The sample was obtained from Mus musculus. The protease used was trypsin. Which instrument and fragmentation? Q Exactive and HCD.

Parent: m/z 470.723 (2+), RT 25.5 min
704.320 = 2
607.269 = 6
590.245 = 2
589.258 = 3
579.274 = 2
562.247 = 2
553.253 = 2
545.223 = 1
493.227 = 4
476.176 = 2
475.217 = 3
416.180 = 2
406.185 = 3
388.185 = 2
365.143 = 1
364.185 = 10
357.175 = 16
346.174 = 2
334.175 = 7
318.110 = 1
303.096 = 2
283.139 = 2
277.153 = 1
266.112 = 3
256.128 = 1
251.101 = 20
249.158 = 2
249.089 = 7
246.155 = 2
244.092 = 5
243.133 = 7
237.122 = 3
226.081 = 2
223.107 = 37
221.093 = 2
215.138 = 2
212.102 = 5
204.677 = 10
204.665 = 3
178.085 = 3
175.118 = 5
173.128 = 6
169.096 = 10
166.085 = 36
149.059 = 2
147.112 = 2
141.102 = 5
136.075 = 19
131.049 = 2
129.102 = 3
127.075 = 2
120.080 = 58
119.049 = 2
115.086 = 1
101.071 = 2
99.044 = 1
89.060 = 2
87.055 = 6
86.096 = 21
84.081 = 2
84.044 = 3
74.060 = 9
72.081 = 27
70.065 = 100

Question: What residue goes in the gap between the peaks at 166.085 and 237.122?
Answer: The gap comes to 71.037. The residue that fits is alanine (A), residue mass 71.037.

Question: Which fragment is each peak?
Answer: imm(P) = 70.065, imm(E-H2O) = 84.044, imm(L/I) = 86.096, imm(N) = 87.055, imm(F) = 120.080, imm(Y) = 136.075, internal PA-CO = 141.102, y1 = 166.085, internal PA = 169.096, internal NP = 212.102, internal LE-CO = 215.138, a2 = 223.107, internal EN-H2O = 226.081, y2 = 237.122, internal LE = 243.133, internal EN = 244.092, internal YL-CO = 249.158, b2 = 251.101, internal YL = 277.153, internal NPA = 283.139, y3 = 334.175, b3-H2O = 346.174, internal LEN = 357.175, b3 = 364.185, b4-H2O = 475.217, b4 = 493.227, a5 = 579.274, b5-H2O = 589.258, b5-NH3 = 590.245, b5 = 607.269, b6 = 704.320

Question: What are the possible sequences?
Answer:
1. SYLENPAF: confident